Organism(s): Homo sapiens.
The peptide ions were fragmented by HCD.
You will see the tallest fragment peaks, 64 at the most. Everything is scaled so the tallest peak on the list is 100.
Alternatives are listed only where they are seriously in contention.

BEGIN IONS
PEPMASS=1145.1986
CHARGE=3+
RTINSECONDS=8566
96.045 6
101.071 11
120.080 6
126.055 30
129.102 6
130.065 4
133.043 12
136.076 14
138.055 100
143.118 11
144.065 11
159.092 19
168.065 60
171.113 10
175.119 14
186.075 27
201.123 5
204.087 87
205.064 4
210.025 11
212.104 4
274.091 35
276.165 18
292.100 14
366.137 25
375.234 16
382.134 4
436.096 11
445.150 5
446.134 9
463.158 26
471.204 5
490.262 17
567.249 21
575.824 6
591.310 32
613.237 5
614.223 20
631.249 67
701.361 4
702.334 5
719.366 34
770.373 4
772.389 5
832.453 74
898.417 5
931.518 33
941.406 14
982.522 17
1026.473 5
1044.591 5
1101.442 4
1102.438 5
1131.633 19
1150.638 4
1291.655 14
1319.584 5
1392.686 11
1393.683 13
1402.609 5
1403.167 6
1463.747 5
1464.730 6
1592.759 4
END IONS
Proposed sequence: M[Oxidation]GSGNPAPGGVC[Carbamidomethyl]WLQQGQEATC[Carbamidomethyl]SLVLQTDVTR
Probability correct: 99%
Alternatives: nothing close
Mods: oxidation on M1, carbamidomethylation on C12 and carbamidomethylation on C22
Elemental formula: C142H229N43O50S3
Calculated monoisotopic mass: 3432.5861 Da
Share of listed intensity explained: 48%
Observed mass: 3432.574 Da
Order not fixed by the main ion series: M1-G2, S3-N5, P6-A7, P8-V11, W13-E19, A20-T21
Fragment annotation:
832.453	y7
631.249	b7
719.366	y6
931.518	y8
591.310	y5
463.158	b5
567.249	b7-CH4SO
614.223	b7-NH3
1131.633	y10
159.092	W immonium
276.165	y2
490.262	y4
375.234	y3
175.119	y1
1291.655	y11
941.406	b11
133.043	C(cam) immonium
101.071	Q immonium
446.134	b5-NH3
1463.747	y13
471.204	int(PGGVC[Carbamidomethyl])
201.123	int(SL)
1044.591	y9
445.150	b5-H2O
702.334	y6-NH3
1102.438	b12 isotope
613.237	b7-H2O
205.064	b2
1101.442	b12
701.361	y6-H2O
212.104	int(NP)